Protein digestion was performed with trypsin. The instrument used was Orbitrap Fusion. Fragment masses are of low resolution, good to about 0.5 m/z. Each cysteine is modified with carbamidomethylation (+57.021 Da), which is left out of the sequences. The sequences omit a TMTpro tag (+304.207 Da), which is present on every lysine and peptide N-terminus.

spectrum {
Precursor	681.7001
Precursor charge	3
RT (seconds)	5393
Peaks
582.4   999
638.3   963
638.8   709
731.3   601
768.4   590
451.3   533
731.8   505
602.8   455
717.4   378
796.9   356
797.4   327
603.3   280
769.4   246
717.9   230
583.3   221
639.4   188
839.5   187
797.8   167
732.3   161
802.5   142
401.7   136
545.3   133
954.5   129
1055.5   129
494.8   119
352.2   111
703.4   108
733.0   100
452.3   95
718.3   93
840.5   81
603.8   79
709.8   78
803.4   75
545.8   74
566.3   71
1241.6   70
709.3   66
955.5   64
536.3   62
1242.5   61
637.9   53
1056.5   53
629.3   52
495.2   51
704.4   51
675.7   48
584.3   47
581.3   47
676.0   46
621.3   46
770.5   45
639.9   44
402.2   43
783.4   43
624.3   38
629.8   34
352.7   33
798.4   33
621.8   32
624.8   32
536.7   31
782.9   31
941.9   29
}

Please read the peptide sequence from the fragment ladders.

Taking the precursor at m/z 681.7001 with its charge of 3+, we get a neutral mass of 2042.078 Da.

The y series is read from the C-terminus and starts from water plus a proton (19.018):
y1 451.3: +432.3 = K(+304.21)
y2 582.4: +131.1 = M
y3 768.4: +186.0 = W
y4 839.5: +71.1 = A
y5 954.5: +115.0 = D
y6 1055.5: +101.0 = T
y7 1241.6: +186.1 = W
What is left from the last y ion to MH+: 801.5 = a stretch that the mass alone does not identify

The b ions, taken from the N-terminus, build up from a proton (1.007):
b2 566.3: +565.3 = a gap that may be C(+57.02) + T, or F + N, or M(+15.99) + N, after taking off the terminal +304.21 (this step gives no order)
b3 703.4: +137.1 = H
b4 802.5: +99.1 = V

Combined: [565.3]HVWTDAWMK. These steps give only the mass of each gap.

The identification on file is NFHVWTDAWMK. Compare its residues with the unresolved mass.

[TMTpro]-NF weighs 565.318, for the gap of 565.3.
Total: 2042.069 Da calculated, 2042.078 Da from the precursor.

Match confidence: very high, 99%
Marked peaks:
y1	451.3
y2	582.4
y3	768.4
y4	839.5
y5	954.5
y6	1055.5
y7	1241.6
y7 2+	621.3
b2	566.3
b3	703.4
b3 2+	352.2
b4	802.5
b4 2+	401.7
b5 2+	494.8
b6 2+	545.3
b7 2+	602.8
b8 2+	638.3
b9 2+	731.3
b10 2+	796.9
b8-H2O 2+	629.3
y1 iso1	452.3
y2 iso1	583.3
b3 iso1	704.4
y3 iso1	769.4
b4 iso1	803.4
y4 iso1	840.5
y5 iso1	955.5
y6 iso1	1056.5
y7 iso1	1242.5